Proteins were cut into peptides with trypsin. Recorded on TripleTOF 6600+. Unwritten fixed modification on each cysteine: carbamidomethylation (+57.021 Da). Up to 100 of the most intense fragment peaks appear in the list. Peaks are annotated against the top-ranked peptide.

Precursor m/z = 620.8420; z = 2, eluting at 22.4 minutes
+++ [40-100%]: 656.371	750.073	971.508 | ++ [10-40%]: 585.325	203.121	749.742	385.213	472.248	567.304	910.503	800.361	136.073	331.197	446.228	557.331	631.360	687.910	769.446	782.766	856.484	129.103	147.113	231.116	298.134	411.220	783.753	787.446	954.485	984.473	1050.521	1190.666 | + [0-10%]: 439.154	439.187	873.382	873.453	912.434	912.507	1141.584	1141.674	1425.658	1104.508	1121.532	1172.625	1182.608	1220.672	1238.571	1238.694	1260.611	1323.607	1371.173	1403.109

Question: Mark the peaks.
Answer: y6 656.371, y9 971.508, b6 585.325, b4 385.213, b5 472.248, b6-H2O 567.304, b9 910.503, y3 331.197, y4 446.228, a6 557.331, y7 769.446, y8 856.484, a2 129.103, y1 147.113, y9-NH3 954.485

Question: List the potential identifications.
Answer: VGLDSIPIDPSK (prob. 99%)

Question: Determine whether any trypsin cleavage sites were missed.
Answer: No missed cleavages.